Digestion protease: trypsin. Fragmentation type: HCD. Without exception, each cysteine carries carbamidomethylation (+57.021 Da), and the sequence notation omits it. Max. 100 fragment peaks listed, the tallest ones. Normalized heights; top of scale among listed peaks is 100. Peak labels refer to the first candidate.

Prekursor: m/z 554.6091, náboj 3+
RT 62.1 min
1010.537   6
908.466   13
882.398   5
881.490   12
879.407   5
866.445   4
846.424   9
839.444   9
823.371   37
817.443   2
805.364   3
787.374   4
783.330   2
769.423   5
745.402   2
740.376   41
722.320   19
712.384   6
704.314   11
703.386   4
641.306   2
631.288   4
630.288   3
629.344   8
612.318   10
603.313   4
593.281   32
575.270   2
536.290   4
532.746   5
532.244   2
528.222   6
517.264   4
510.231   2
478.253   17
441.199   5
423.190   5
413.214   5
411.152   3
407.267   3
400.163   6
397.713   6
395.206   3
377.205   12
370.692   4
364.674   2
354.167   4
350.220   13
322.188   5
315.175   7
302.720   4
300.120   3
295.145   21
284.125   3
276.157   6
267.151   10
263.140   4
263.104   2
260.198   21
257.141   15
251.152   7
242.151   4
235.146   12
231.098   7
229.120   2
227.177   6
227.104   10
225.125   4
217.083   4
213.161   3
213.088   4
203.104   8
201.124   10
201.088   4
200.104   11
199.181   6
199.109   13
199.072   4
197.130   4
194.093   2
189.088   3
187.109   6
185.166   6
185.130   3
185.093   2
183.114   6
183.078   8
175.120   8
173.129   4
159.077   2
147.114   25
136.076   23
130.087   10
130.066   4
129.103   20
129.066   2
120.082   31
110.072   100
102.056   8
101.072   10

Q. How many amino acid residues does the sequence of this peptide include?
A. 14 residues.

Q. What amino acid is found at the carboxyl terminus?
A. Residue: lysine (K).

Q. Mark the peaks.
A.
147.114 → y1
276.157 → y2
377.205 → y3
478.253 → y4
593.281 → y5
722.320 → y6
823.371 → y7
213.161 → b2
350.220 → b3
612.318 → b5
740.376 → b6
370.692 → b6(2+)
839.444 → b7
129.103 → y1-H2O
130.087 → y1-NH3
575.270 → y5-H2O
704.314 → y6-H2O
805.364 → y7-H2O
185.166 → a2
712.384 → a6
173.129 → int VT-CO
183.114 → int VT-H2O
185.093 → int TT-H2O
189.088 → int N[Deamidated]T-CO
199.072 → int N[Deamidated]T-H2O
201.124 → int VT
203.104 → int TT
213.088 → int TE-H2O
217.083 → int N[Deamidated]T
231.098 → int TE
251.152 → int LH
263.104 → int FD
400.163 → int HFD
528.222 → int HFDQ
101.072 → imm. Q
102.056 → imm. E
110.072 → imm. H
120.082 → imm. F

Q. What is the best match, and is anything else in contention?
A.
#1 VLHFDQVTEN[Deamidated]TTEK, 99%

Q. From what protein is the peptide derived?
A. Serpin B4 (SERPINB4, P48594), residues 56 to 69.

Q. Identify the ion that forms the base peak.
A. The annotation at m/z 110.072 is imm. H, which stands for the immonium ion of histidine.

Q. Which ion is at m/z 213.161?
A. That's b2 at m/z 213.161, in other words the first 2 residues (VL), charge 1+.